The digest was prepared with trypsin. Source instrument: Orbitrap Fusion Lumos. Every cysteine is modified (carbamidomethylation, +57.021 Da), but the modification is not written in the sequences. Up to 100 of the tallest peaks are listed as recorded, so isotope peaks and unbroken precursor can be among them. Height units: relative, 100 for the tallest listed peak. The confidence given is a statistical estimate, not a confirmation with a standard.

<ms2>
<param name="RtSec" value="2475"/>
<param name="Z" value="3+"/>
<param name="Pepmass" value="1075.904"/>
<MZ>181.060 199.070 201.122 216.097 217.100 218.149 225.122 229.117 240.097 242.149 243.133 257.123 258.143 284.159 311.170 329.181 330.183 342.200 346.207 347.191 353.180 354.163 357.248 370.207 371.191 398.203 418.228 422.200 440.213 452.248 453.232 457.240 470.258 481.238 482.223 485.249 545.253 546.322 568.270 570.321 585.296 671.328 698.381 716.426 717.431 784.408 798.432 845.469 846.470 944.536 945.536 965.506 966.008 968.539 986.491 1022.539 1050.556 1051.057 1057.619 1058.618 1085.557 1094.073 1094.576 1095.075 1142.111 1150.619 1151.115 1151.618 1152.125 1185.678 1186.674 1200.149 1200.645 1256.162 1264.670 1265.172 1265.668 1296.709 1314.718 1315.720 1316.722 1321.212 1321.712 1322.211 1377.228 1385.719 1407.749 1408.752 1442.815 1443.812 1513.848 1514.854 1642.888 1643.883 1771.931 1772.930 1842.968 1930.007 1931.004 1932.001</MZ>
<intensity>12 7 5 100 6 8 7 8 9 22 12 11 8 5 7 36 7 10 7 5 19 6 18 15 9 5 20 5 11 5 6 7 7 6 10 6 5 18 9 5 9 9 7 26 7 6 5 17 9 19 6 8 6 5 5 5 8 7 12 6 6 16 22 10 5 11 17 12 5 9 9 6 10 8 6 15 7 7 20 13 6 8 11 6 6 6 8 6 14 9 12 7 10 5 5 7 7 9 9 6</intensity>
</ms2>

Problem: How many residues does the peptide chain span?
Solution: 30 residues long.

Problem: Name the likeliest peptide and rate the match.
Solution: SQLQQLEVISGLSAEEAKEQLVEGLKAEAK, 0.99

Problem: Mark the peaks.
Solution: 216.097 b2, 329.181 b3, 716.426 y7, 242.149 internal QL, 1094.576 y21²⁺+i, 1314.718 y12, 418.228 y4, 944.536 y9, 353.180 internal QLE-H2O, 546.322 y5, 845.469 y8, 1151.115 y22²⁺+i, 1094.073 y21²⁺, 370.207 internal QLQ, 1265.172 y24²⁺+i, 1442.815 y13, 1315.720 y12+i, 1513.848 y14, 243.133 internal LE, 1057.619 y10, 1151.618 y22²⁺+2i, 1321.712 y25²⁺+i, 257.123 internal QQ, 440.213 b4-NH3, 1150.619 y22²⁺, 1200.645 y23²⁺+i, 1095.075 y21²⁺+2i, 1642.888 y15, 342.200 internal LEV, 1443.812 y13+i, 846.470 y8+i, 371.191 internal QLE, 1185.678 y11, 585.296 b5, 1931.004 y18+i, 1186.674 y11+i, 568.270 b5-NH3, 1930.007 y18, 965.506 y18²⁺, 1050.556 y20²⁺, 1256.162 y24-NH3²⁺, 229.117 internal EV, 218.149 y2, 258.143 internal KE, 1321.212 y25²⁺, 457.240 b4, 1842.968 y17, 1265.668 y24²⁺+2i, 1772.930 y16+i, 470.258 internal QLEV, 1296.709 b12, 330.183 b3+i, 225.122 internal LE-H2O, 717.431 y7+i, 311.170 b3-H2O, 1051.057 y20²⁺+i, 698.381 b6, 1514.854 y14+i, 199.070 b2-NH3, 1316.722 y12+2i, 1322.211 y25²⁺+2i, 1085.557 y21-NH3²⁺, 217.100 b2+i, 966.008 y18²⁺+i, 945.536 y9+i, 1264.670 y24²⁺, 1200.149 y23²⁺, 1058.618 y10+i, 1932.001 y18+2i, 201.122 y2-NH3, 347.191 y3, 1152.125 y22²⁺+3i, 1771.931 y16, 1022.539 b9-NH3, 1142.111 y22-NH3²⁺, 1643.883 y15+i